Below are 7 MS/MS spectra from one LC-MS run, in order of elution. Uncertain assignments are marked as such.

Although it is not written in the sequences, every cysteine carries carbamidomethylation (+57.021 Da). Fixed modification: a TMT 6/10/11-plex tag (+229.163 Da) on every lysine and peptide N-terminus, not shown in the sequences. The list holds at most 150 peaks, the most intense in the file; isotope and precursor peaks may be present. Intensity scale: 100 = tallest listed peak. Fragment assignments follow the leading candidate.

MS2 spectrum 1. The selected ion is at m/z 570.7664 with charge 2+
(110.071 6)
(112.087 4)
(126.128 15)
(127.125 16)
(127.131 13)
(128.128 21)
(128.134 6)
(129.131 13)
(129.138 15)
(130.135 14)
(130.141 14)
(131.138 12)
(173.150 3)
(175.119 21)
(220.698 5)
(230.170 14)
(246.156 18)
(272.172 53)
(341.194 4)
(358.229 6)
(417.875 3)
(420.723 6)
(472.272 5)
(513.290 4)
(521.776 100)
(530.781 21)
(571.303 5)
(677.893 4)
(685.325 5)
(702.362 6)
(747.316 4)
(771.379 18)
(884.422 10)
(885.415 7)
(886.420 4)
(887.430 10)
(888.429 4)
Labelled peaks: Imm-R-NH3 at 112.087; tag reporter at 126.128; tag reporter at 127.125; tag reporter at 127.131; tag reporter at 128.128; tag reporter at 128.134; tag reporter at 129.131; tag reporter at 129.138; tag reporter at 130.135; tag reporter at 130.141; tag reporter at 131.138; y1 at 175.119; intact tag at 230.170; y2 at 272.172; y3-H3PO4 at 341.194; b1 at 358.229; b2 at 472.272; parent-H3PO4++ at 521.776; b4 at 702.362; b5-H3PO4 at 771.379
Proposed peptides:
#1 QNTES(+79.97)PR: 99%

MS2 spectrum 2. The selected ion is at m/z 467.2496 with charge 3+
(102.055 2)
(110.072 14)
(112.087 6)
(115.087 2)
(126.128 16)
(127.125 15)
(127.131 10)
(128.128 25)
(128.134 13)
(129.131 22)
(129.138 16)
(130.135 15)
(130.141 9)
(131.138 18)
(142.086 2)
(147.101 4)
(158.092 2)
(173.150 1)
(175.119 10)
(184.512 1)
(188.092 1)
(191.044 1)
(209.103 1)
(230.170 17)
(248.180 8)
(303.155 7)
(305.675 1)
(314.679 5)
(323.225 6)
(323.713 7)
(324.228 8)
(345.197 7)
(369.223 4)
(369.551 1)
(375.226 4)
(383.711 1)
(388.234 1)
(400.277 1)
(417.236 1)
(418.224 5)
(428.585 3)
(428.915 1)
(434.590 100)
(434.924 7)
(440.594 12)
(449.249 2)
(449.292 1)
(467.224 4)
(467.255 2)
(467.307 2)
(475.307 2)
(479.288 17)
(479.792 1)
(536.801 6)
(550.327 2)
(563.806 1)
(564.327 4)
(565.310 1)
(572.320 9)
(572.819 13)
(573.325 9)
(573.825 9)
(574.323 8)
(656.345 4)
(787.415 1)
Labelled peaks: Imm-E at 102.055; Imm-R-NH3 at 112.087; tag reporter at 126.128; tag reporter at 127.125; tag reporter at 127.131; tag reporter at 128.128; tag reporter at 128.134; tag reporter at 129.131; tag reporter at 129.138; tag reporter at 130.135; tag reporter at 130.141; tag reporter at 131.138; y1-NH3 at 158.092; y1 at 175.119; intact tag at 230.170; y3++ at 323.713; b1 at 345.197; y4++ at 388.234; parent-H3PO4+++ at 434.590; parent-H3PO4+++ isotope at 434.924; y6-H3PO4++ at 479.288; y6-H3PO4++ isotope at 479.792; b6-H3PO4++ at 564.327; b4-H3PO4 at 656.345
Proposed peptides:
#1 DIS(+79.97)ENKR: 95%

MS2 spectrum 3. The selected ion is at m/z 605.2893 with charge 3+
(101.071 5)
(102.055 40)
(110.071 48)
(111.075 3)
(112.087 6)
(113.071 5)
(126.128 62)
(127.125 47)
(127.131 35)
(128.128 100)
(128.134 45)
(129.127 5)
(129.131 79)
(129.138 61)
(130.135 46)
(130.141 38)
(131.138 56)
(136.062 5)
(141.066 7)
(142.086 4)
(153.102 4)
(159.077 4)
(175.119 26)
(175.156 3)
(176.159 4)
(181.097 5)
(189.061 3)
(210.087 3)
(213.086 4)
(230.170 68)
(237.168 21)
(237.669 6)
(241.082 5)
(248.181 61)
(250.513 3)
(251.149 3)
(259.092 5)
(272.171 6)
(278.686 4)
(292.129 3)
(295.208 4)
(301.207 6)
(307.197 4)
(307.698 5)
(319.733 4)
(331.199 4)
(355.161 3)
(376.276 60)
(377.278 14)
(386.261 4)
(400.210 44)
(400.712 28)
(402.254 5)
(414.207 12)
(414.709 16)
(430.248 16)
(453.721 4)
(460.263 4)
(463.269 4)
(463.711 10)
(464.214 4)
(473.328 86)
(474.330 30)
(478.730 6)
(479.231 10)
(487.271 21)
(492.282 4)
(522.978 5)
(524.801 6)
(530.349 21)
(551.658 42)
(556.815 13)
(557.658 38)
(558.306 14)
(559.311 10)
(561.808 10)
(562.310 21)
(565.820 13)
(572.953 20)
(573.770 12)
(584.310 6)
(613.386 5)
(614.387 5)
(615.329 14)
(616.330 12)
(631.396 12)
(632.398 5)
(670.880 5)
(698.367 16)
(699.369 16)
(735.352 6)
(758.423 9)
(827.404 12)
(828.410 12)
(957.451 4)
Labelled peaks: Imm-E at 102.055; tag reporter at 126.128; tag reporter at 127.125; tag reporter at 127.131; tag reporter at 128.128; tag reporter at 128.134; tag reporter at 129.127; tag reporter at 129.131; tag reporter at 129.138; tag reporter at 130.135; tag reporter at 130.141; tag reporter at 131.138; intact tag at 230.170; y2++ at 237.168; y2++ isotope at 237.669; y3-H2O++ at 278.686; b1 at 301.207; y4-H2O++ at 307.197; y1 at 376.276; y1 isotope at 377.278; a2 at 402.254; b2 at 430.248; y2 at 473.328; y2 isotope at 474.330; b3 at 487.271; b4 at 558.306; b4 isotope at 559.311; y4-H2O at 613.386; b5 at 615.329; b5 isotope at 616.330; y4 at 631.396; y4 isotope at 632.398; b6-H3PO4 at 698.367; b7-H3PO4 at 827.404; b7-H3PO4 isotope at 828.410
Proposed peptides:
#1 AEGAGT(+79.97)EEEGTPK: 90%

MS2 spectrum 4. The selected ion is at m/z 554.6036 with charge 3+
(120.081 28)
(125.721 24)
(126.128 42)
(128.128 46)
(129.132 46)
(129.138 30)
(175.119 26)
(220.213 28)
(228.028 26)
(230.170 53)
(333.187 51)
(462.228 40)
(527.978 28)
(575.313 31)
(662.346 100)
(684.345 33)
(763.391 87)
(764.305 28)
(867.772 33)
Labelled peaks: tag reporter at 126.128; tag reporter at 128.128; tag reporter at 129.132; tag reporter at 129.138; y1 at 175.119; intact tag at 230.170; y3 at 333.187; y4 at 462.228; y5 at 575.313; y6 at 662.346; y7 at 763.391
Proposed peptides:
#1 TASGS(+79.97)SVTSLEGTR: 25%
#2 TAS(+79.97)GSSVTSLEGTR: 20%
#3 TASGSS(+79.97)VTSLEGTR: 20%
#4 T(+79.97)ASGSSVTSLEGTR: 20%
Too few site-determining ions to place the modification firmly.

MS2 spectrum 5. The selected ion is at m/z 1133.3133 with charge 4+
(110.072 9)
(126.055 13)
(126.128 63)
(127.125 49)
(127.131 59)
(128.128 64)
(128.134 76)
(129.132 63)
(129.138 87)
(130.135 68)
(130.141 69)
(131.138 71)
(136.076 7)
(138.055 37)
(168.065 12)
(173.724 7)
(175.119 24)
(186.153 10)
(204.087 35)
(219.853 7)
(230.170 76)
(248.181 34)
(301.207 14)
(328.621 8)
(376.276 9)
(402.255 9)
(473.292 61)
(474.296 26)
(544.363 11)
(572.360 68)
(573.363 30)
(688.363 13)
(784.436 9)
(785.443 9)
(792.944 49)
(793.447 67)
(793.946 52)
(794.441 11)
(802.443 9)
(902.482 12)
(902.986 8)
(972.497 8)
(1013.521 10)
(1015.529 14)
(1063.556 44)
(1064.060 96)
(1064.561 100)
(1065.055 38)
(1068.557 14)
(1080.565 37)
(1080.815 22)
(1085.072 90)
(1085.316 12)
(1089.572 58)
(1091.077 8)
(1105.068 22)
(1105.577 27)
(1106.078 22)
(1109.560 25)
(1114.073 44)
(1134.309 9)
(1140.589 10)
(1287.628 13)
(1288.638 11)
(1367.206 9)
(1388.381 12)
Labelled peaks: tag reporter at 126.128; tag reporter at 127.125; tag reporter at 127.131; tag reporter at 128.128; tag reporter at 128.134; tag reporter at 129.132; tag reporter at 129.138; tag reporter at 130.135; tag reporter at 130.141; tag reporter at 131.138; y1 at 175.119; intact tag at 230.170; b1 at 301.207; b2 at 402.255; b3 at 473.292; b3 isotope at 474.296; a4 at 544.363; b4 at 572.360; b4 isotope at 573.363; y6 at 688.363; b6 at 784.436; b6 isotope at 785.443; b11-H3PO4++ at 792.944; b11-H3PO4++ isotope at 793.447; b11-H3PO4++ 2nd isotope at 793.946; b11-H3PO4++ 3rd isotope at 794.441; y9-NH3 at 1013.521; y17++ at 1063.556; y17++ isotope at 1064.060; y17++ 2nd isotope at 1064.561; y17++ 3rd isotope at 1065.055; y18-H3PO4++ at 1105.068; y18-H3PO4++ isotope at 1105.577; y18-H3PO4++ 2nd isotope at 1106.078; y11 at 1287.628; y11 isotope at 1288.638
Proposed peptides:
#1 ATAVPDS(+79.97)LCKTPEDIST(+79.97)PPEGTKPCLQTPVTSER: 50%
#2 ATAVPDS(+79.97)LCKTPEDIS(+79.97)TPPEGTKPCLQTPVTSER: 15%
#3 ATAVPDSLCKT(+79.97)PEDIST(+79.97)PPEGTKPCLQTPVTSER: 10%
#4 ATAVPDS(+79.97)LCKT(+79.97)PEDISTPPEGTKPCLQTPVTSER: 5%
Too few site-determining ions to place the modification firmly.

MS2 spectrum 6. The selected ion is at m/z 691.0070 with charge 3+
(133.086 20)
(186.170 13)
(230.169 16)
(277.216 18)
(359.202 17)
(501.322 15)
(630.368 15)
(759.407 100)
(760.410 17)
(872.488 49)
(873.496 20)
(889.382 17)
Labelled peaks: intact tag at 230.169; y3 at 359.202; b3 at 501.322; b4 at 630.368; b5 at 759.407; b5 isotope at 760.410; b6 at 872.488; b6 isotope at 873.496; y8-H3PO4 at 889.382
Proposed peptides:
#1 TGLEELVLSEMNS(+79.97)PSR: 70%
#2 TGLEELVLS(+79.97)EMNSPSR: 15%
Too few site-determining ions to place the modification firmly.

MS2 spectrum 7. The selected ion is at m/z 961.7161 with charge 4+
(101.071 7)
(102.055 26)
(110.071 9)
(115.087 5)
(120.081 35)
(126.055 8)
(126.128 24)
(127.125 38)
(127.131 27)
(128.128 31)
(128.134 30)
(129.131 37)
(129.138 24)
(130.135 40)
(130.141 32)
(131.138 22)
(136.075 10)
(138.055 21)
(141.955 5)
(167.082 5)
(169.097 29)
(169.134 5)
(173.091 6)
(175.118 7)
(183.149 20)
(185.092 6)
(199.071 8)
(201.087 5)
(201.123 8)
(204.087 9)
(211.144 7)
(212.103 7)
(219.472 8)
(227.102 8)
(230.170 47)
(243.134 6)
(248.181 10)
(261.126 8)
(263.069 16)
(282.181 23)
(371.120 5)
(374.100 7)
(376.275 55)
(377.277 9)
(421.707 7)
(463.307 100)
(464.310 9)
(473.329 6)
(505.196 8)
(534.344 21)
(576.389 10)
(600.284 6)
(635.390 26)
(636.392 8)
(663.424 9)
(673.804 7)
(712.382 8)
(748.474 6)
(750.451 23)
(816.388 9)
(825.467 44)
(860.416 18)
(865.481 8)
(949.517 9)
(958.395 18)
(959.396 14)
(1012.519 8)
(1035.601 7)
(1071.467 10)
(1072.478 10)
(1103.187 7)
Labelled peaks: Imm-E at 102.055; Imm-F at 120.081; tag reporter at 126.128; tag reporter at 127.125; tag reporter at 127.131; tag reporter at 128.128; tag reporter at 128.134; tag reporter at 129.131; tag reporter at 129.138; tag reporter at 130.135; tag reporter at 130.141; tag reporter at 131.138; intact tag at 230.170; int PAI at 282.181; y1 at 376.275; y1 isotope at 377.277; y2 at 463.307; y2 isotope at 464.310; int LEDM(+15.99) at 505.196; y3 at 576.389; y4 at 663.424; y5 at 750.451; b6-H3PO4 at 860.416; y6 at 865.481; b6 at 958.395; b6 isotope at 959.396; y7 at 1012.519; b7 at 1071.467; b7 isotope at 1072.478
Proposed peptides:
#1 TTTS(+79.97)EELEDM(+15.99)LESGNPAIFASGIIM(+15.99)DSSISK: 30%
#2 TT(+79.97)TSEELEDM(+15.99)LESGNPAIFASGIIM(+15.99)DSSISK: 25%
#3 TTT(+79.97)SEELEDM(+15.99)LESGNPAIFASGIIM(+15.99)DSSISK: 20%
#4 T(+79.97)TTSEELEDM(+15.99)LESGNPAIFASGIIM(+15.99)DSSISK: 10%
Too few site-determining ions to place the modification firmly.

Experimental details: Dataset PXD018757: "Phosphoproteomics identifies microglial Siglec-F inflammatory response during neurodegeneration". This sample is of Mus musculus origin. Recorded for this sample: method: TMT labelled, phosphopeptide enrichment, LC-MS/MS. The protease here was trypsin. Method used for fragmentation: HCD.